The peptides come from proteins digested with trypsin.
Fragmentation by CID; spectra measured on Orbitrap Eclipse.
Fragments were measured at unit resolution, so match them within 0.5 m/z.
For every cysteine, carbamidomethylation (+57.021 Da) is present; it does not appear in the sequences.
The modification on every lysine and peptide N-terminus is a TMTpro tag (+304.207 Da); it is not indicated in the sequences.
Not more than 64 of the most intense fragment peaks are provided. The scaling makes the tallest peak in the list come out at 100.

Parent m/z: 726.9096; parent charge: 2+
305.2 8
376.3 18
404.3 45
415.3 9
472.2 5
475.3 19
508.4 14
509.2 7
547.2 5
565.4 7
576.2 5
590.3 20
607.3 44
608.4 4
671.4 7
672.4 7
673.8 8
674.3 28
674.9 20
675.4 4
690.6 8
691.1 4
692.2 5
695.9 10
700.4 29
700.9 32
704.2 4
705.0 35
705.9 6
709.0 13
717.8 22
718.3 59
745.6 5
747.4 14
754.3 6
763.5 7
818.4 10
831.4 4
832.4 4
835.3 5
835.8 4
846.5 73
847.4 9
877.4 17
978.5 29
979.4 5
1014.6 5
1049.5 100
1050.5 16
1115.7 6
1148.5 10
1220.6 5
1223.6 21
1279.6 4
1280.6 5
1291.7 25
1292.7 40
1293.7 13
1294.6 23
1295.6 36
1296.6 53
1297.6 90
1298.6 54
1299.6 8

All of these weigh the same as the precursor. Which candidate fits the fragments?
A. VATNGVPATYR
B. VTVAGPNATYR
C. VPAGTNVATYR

Choice A, VATNGVPATYR. Compare the matched b and y ions: 14 for A, 5 for B and 5 for C.

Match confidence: 99%
Peak labels:
mz,ion
376.3,a1
404.3,b1
475.3,b2
590.3,y5-17
607.3,y5
608.4,y5 isotope
718.3,p-18^2+
747.4,b5
763.5,y7
846.5,b6
847.4,b6 isotope
877.4,y8
978.5,y9
979.4,y9 isotope
1014.6,b8
1049.5,y10
1050.5,y10 isotope
1115.7,b9